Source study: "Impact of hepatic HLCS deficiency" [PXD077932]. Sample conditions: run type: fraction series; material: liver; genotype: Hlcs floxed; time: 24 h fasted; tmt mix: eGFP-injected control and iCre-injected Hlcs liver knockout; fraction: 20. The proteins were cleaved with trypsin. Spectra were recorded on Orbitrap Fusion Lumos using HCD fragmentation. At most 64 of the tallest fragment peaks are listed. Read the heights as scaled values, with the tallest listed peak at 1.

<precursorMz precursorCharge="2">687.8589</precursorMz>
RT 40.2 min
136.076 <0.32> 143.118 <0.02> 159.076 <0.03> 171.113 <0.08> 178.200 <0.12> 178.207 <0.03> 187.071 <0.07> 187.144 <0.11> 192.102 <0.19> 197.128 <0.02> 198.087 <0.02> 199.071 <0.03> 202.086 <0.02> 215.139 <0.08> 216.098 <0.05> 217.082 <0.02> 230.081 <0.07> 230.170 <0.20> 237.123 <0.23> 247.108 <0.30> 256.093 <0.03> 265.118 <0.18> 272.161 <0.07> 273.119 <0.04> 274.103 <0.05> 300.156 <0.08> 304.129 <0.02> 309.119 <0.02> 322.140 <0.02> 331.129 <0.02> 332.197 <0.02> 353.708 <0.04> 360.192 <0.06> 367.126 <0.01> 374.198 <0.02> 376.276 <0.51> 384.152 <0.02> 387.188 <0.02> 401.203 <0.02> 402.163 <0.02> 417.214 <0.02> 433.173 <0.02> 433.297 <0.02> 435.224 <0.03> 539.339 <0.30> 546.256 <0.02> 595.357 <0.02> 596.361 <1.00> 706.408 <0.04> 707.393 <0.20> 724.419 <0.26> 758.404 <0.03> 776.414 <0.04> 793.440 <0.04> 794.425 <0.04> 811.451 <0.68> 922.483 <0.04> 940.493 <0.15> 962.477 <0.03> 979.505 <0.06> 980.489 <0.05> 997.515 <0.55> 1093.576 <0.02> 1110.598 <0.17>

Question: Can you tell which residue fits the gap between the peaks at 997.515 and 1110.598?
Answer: The gap comes to 113.083. The residue that fits is leucine or isoleucine (L/I), residue mass 113.084.

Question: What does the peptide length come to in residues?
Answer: 10 residues.

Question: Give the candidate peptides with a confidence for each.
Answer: YTLGESQGYK[+229.1629] (0.99)

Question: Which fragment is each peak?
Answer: 376.276 is y1; 539.339 is y2; 596.361 is y3; 724.419 is y4; 811.451 is y5; 940.493 is y6; 997.515 is y7; 1110.598 is y8; 265.118 is b2; 435.224 is b4; 706.408 is y4-H2O; 707.393 is y4-NH3; 793.440 is y5-H2O; 794.425 is y5-NH3; 922.483 is y6-H2O; 979.505 is y7-H2O; 980.489 is y7-NH3; 1093.576 is y8-NH3; 247.108 is b2-H2O; 360.192 is b3-H2O; 417.214 is b4-H2O; 546.256 is b5-H2O; 237.123 is a2; 143.118 is int. LG-CO; 159.076 is int. GE-CO; 171.113 is int. LG; 187.071 is int. GE; 187.144 is int. TL-CO; 197.128 is int. TL-H2O; 198.087 is int. SQ-H2O; 199.071 is int. ES-H2O; 215.139 is int. TL; 216.098 is int. SQ; 217.082 is int. ES; 256.093 is int. GES-H2O; 272.161 is int. TLG; 273.119 is int. SQG; 274.103 is int. GES; 300.156 is int. LGE; 387.188 is int. LGES; 401.203 is int. TLGE; 402.163 is int. GESQ; 136.076 is imm(Y); 230.170 is whole tag

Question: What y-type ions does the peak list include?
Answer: y1, y2, y3, y4, y5, y6, y7 and y8.